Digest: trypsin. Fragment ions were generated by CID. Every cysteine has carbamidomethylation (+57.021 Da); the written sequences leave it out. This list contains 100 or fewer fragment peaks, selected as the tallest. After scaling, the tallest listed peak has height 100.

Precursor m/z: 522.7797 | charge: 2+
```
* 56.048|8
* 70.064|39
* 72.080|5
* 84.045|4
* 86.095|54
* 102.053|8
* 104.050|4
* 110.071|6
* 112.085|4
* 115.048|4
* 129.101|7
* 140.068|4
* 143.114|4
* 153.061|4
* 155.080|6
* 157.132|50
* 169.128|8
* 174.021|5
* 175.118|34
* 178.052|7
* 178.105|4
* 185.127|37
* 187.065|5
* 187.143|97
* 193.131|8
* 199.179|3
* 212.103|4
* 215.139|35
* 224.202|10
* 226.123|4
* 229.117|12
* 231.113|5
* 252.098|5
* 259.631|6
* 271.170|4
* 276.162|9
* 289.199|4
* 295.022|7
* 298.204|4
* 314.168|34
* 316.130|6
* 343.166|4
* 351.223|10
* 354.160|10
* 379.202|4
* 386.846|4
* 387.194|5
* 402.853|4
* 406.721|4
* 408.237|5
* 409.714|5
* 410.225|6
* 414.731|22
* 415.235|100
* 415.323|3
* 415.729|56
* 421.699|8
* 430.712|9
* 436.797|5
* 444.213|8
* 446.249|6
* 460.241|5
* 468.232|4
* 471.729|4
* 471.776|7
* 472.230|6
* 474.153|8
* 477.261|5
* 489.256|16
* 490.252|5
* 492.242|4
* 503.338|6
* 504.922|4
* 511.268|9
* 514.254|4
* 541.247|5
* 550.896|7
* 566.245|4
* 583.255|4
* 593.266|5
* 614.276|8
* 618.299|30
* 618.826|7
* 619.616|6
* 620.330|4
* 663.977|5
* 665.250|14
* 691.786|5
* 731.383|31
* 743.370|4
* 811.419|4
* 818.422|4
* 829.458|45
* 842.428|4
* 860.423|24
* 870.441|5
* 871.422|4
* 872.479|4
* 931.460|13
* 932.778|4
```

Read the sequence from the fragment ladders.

The precursor's neutral mass is 1043.545 Da, given m/z 522.7797 and charge 2+.

The y-ion series, read from the C-terminus, with a start of 19.018 (water plus a proton):
y1 175.118: +156.100 = R
y3 489.256: +314.138 = a mass that would fit Q + W
y4 618.299: +129.043 = a mass that would fit E
y5 731.383: +113.084 = L/I
y6 860.423: +129.040 = E
y7 931.460: +71.037 = A
Last y ion to whole peptide (MH+): 113.09 = L/I

b ions read from the N-terminal end; the starting point is a proton (1.007):
b2 185.127: +184.120 = a mass that would fit A + L/I
b3 314.168: +129.041 = E
b ion 870.441: +556.273 = residues not identified by this step
MH+ less water exceeds the last b ion by 156.10, corresponding to R

Together the steps give LAEL(129.043 Da)(314.138 Da)R, with each open stretch written as its mass. L stands for leucine or isoleucine, which have the same mass.

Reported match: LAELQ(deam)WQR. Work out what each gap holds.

129.043 = Q(deam) (calculated 129.043)
314.138 = WQ (calculated 314.138)
Total: 1043.540 Da calculated, 1043.545 Da from the precursor.

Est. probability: 99%
Assignments:
  86.095 imm L/I
  157.132 a(2)+
  185.127 b(2)+
  175.118 y(1)+
  314.168 b(3)+
  731.383 y(5)+
  618.299 y(4)+
  860.423 y(6)+
  489.256 y(3)+
  931.460 y(7)+
  430.712 y(6)++
  102.053 imm E
  472.230 y(3)-NH3+
  870.441 b(7)+
  842.428 y(6)-H2O+
  84.045 imm E-H2O
  514.254 p-NH3++